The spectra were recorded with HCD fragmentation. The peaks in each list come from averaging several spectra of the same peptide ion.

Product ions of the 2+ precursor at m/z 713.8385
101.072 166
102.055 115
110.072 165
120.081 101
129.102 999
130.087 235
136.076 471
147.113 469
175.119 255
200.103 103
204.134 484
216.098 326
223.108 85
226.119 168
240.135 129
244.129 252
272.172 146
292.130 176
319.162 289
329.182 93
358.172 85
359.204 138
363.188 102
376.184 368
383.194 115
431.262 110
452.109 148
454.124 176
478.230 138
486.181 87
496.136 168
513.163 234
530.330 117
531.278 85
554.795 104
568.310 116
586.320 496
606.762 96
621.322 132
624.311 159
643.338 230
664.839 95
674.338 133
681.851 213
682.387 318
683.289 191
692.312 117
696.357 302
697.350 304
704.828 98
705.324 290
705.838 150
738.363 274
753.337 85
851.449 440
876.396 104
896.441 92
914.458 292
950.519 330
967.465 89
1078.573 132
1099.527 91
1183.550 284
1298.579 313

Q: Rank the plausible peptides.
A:
1) KN(deam)SETLENFSEK	firm, 99%

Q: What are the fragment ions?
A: 129.102 y1-H2O, 147.113 y1, 1298.579 y11, 705.324 parent-NH3^2+, 1183.550 y10, 244.129 b2, 130.087 y1-NH3, 226.119 b2-H2O, 674.338 b6, 102.055 immonium E, 363.188 y3, 120.081 immonium F, 704.828 parent-H2O^2+, 753.337 y6

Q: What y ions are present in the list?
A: y1, y3, y6, y10 and y11.

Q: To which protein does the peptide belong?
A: Oligopeptide transport system permease protein OppC (oppC, P0AFH6), residues 6 to 17.

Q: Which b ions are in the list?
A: b2 and b6.